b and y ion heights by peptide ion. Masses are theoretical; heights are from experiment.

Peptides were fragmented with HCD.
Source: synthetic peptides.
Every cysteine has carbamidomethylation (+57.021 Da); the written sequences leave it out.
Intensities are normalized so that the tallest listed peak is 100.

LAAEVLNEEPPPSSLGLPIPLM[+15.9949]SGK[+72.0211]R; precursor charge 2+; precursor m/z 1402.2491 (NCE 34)
175.1190=31 y1;
185.1284=4 b2;
385.2082=100 b4;
484.2766=57 b5;
519.2885=60 y4;
597.3607=4 b6;
711.4036=3 b7;
982.5297=9 y18^2;
1047.0510=5 y19^2;
1256.7031=3 y11;
1434.7111=8 b14;
1640.9041=9 y15;
1717.9006=2 b17;
1964.0521=6 y18

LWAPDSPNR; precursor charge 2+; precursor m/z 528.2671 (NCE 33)
175.1190=3 y1;
300.1707=56 b2;
343.1668=29 y6^2;
371.2078=7 b3;
378.6854=5 y7^2;
386.2146=5 y3;
473.2467=61 y4;
588.2736=13 y5;
685.3264=100 y6;
756.3635=98 y7;
942.4428=8 y8

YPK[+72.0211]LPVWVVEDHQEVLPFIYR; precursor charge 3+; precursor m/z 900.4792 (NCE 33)
175.1190=19 y1;
261.1234=10 b2;
338.1823=8 y2;
348.1974=3 y5^2;
451.2664=5 y3;
454.2737=7 y7^2;
461.2395=100 b3;
574.3235=32 b4;
598.3348=2 y4;
651.3537=15 y10^2;
671.3763=3 b5;
695.3875=58 y5;
770.4447=5 b6;
773.3884=7 y12^2;
808.4716=20 y6;
872.4568=12 y14^2;
907.5400=19 y7;
946.4831=16 b15^2;
965.4965=20 y15^2;
1015.0307=9 y16^2;
1036.5826=34 y8;
1063.5571=84 y17^2;
1120.0991=15 y18^2;
1164.6411=32 y9;
1220.1572=6 y19^2;
1301.7001=23 y10;
1416.7271=21 y11;
1545.7697=27 y12;
1644.8380=20 y13;
1743.9065=7 y14

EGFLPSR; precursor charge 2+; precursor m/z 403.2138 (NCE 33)
175.1190=26 y1;
187.0713=7 b2;
236.6475=1 y4^2;
262.1510=9 y2;
334.1397=2 b3;
359.2037=100 y3;
472.2878=17 y4;
619.3562=6 y5;
676.3777=6 y6

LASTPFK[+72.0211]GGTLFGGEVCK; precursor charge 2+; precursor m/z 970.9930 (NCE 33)
147.1128=26 y1;
185.1284=100 b2;
272.1605=33 b3;
307.1435=7 y2;
592.2759=18 y5;
649.2974=45 y6;
1067.5190=29 y10;
1124.5405=60 y11

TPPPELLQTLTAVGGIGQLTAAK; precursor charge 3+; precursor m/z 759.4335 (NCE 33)
145.0972=2 y3^2;
147.1128=7 y1;
199.1077=13 b2;
218.1499=7 y2;
289.1870=8 y3;
296.1605=4 b3;
390.2347=17 y4;
503.3188=10 y5;
507.8008=3 y11^2;
631.3774=7 y6;
635.3399=13 b6;
688.3988=49 y7;
748.4240=21 b7;
801.4828=10 y8;
858.5043=35 y9;
876.4825=36 b8;
915.5258=100 y10;
977.5302=28 b9;
1014.5942=32 y11;
1085.6313=14 y12;
1090.6143=10 b10;
1186.6790=16 y13;
1191.6620=7 b11;
1262.6991=12 b12;
1361.7675=3 b13;
1400.8108=2 y15;
1475.8104=3 b15

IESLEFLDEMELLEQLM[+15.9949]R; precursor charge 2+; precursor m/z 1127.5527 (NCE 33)
175.1190=32 y1;
243.1339=99 b2;
322.1544=11 y2;
330.1660=100 b3;
435.2384=13 y3;
443.2500=10 b4;
563.2970=20 y4;
572.2926=22 b5;
692.3396=34 y5;
719.3610=10 b6;
805.4236=25 y6;
918.5077=18 y7;
1047.5503=22 y8;
1178.5908=25 y9;
1307.6334=26 y10;
1422.6603=46 y11;
1535.7444=32 y12;
1682.8129=23 y13;
1811.8553=8 y14

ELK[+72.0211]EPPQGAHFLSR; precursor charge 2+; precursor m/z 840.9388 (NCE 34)
175.1190=6 y1;
243.1339=1 b2;
262.1510=2 y2;
375.2350=4 y3;
443.2500=20 b3;
458.2434=2 y8^2;
506.7698=20 y9^2;
522.3035=5 y4;
555.2961=65 y10^2;
572.2926=2 b4;
659.3624=5 y5;
730.3995=2 y6;
776.4175=4 y13^2;
787.4210=11 y7;
915.4796=5 y8;
1012.5323=23 y9;
1109.5851=100 y10;
1238.6277=16 y11;
1306.6426=1 b11;
1438.7438=4 y12